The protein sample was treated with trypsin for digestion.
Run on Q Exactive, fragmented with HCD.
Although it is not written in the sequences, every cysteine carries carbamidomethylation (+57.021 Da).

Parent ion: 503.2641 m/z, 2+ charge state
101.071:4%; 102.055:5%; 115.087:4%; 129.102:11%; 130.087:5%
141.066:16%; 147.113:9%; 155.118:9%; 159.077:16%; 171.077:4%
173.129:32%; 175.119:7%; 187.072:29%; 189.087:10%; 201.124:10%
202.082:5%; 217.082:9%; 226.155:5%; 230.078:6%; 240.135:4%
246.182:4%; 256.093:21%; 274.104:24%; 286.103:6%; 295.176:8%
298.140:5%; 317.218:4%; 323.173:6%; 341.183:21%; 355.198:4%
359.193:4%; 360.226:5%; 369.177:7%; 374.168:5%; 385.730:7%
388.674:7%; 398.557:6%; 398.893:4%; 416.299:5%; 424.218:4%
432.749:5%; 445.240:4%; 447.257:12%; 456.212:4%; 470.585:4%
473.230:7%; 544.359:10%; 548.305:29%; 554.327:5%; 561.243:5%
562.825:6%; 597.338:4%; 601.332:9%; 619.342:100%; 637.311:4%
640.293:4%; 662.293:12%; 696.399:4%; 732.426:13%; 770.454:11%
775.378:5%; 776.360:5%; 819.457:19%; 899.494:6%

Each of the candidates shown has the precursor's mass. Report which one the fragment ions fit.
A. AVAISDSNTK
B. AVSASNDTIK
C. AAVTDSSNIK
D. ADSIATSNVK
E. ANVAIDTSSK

D, ADSIATSNVK. The b and y ion matches total 1 for A, 1 for B, 2 for C, 10 for D and 1 for E.

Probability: 0.99
What each peak is: 129.10 is y1-18 | 130.09 is y1-17 | 147.11 is y1 | 159.08 is a2 | 171.08 is internal TS-18 | 173.13 is internal SI-28 | 187.07 is b2 | 189.09 is internal TS | 201.12 is internal SI | 202.08 is internal SN | 246.18 is y2 | 256.09 is b3-18 | 274.10 is b3 | 360.23 is y3 | 369.18 is b4-18 | 374.17 is internal ATSN | 447.26 is y4 | 548.31 is y5 | 601.33 is y6-18 | 619.34 is y6 | 732.43 is y7 | 819.46 is y8